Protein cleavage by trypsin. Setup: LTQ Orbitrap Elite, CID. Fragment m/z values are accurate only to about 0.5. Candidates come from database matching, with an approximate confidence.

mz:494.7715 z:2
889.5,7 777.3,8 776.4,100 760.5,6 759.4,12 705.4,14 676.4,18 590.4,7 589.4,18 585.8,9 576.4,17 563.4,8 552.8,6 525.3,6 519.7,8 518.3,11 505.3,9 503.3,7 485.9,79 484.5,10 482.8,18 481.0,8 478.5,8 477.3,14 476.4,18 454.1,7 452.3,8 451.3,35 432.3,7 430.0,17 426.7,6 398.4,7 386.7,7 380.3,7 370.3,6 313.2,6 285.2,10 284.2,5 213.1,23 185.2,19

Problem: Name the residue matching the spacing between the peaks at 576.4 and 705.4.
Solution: Here the gap is 129.0, a match for glutamate (E) with its residue mass of 129.0.

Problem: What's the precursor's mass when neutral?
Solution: Take the m/z, subtract 1.00728, multiply what remains by 2, and you get 987.528 Da.

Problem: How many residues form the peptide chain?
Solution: 10 residues long.

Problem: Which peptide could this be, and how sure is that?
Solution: VLAEASVDGK (0.99)

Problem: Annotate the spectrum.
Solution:
- 185.2: a2
- 213.1: b2
- 284.2: b3
- 484.5: b5
- 485.9: prec-18^2
- 505.3: y5
- 576.4: y6
- 705.4: y7
- 759.4: y8-17
- 760.5: y8-17 isotope
- 776.4: y8
- 777.3: y8 isotope
- 889.5: y9

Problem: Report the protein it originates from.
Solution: Tol-Pal system protein TolB (tolB, A0A1E7YMV8), residues 396 to 405; the same sequence is also encoded elsewhere (other genes: 1).

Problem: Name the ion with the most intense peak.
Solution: m/z: 776.4 | Ion: y8 | Description: the last 8 residues (AEASVDGK), charge 1+

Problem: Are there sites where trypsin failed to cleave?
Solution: None were missed.

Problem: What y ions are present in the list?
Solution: y5, y6, y7, y8 and y9.